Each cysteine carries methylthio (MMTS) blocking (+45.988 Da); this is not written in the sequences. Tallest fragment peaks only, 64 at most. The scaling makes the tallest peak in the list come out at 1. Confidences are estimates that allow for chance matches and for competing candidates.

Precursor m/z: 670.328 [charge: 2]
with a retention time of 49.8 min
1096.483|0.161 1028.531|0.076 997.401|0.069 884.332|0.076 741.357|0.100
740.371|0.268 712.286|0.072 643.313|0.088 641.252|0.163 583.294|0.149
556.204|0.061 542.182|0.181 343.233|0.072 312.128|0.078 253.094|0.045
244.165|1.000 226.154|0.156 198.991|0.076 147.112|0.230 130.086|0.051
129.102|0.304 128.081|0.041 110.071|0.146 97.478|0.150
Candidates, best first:
1. SSHDDVAN(+0.98)GIVPK, probability 0.95
Chemical formula: C56H90N16O22 | Bond coverage: 9 of 12 | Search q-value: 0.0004 | From protein: Increased sodium tolerance protein 2 (IST2, P38250) | Residues: 590-602 | Measured neutral mass: 1338.641 Da | Order not shown by the fragments: N8-G9
Annotation:
1096.483|0.161(b11) 1028.531|0.076(y10) 997.401|0.069(unassigned) 884.332|0.076(b9) 741.357|0.100(unassigned)
740.371|0.268(unassigned) 712.286|0.072(b7) 643.313|0.088(unassigned) 641.252|0.163(b6) 583.294|0.149(y11++)
556.204|0.061(unassigned) 542.182|0.181(b5) 343.233|0.072(y3) 312.128|0.078(b3) 253.094|0.045(internal-HD)
244.165|1.000(y2) 226.154|0.156(y2-H2O) 198.991|0.076(unassigned) 147.112|0.230(y1) 130.086|0.051(y1-NH3)
129.102|0.304(y1-H2O) 128.081|0.041(unassigned) 110.071|0.146(imm H) 97.478|0.150(unassigned)

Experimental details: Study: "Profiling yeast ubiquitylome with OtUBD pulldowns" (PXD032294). organism=Saccharomyces cerevisiae. Sample details: material: whole cell lysate, affinity pulldown eluate; medium: YPD; time: mid-exponential phase. Peptides were produced with trypsin as the protease. Instrument | Q Exactive.